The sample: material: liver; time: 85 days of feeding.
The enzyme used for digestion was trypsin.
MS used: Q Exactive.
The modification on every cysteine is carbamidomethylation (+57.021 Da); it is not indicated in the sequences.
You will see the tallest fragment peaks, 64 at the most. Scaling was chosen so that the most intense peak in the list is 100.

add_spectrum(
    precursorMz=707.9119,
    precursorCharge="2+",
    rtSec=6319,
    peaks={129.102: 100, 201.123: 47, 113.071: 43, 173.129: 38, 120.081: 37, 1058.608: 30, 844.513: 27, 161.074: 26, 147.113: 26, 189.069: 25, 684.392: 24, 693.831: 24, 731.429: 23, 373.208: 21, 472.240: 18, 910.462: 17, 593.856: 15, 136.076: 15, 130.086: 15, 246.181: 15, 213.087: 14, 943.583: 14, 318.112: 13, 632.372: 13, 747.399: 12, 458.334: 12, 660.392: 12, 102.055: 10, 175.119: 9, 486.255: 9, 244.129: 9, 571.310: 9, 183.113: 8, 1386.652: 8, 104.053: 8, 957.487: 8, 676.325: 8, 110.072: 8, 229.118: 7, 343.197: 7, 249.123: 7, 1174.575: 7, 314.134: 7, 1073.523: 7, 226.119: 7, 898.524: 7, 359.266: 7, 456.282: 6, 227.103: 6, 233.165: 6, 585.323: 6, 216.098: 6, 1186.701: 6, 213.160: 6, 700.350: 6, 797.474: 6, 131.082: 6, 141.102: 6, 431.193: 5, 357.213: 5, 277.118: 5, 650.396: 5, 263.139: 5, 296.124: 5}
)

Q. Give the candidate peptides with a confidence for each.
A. DIKDVLASDVLVK
Assignment confidence: high

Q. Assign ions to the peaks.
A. y1-18 129.102, y1-17 130.086, y1 147.113, a2 201.123, b2 229.118, y2 246.181, internal KDV 343.197, b3 357.213, y3 359.266, internal IKDV 456.282, y4 458.334, b4 472.240, b5 571.310, b11(2+) 585.323, y11(2+) 593.856, y12(2+) 650.396, y6 660.392, b6 684.392, y7 731.429, y8 844.513, y9 943.583, b9 957.487, y10 1058.608, y11 1186.701

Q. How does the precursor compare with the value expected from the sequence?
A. Calculation gives m/z 707.9112, hence an error of +1.0 ppm.

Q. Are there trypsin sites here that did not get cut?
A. Missed cleavage count: 1; located after K3.

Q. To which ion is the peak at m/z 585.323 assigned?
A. The signal at m/z 585.323 corresponds to b11(2+), namely the first 11 residues (DIKDVLASDVL), charge 2+.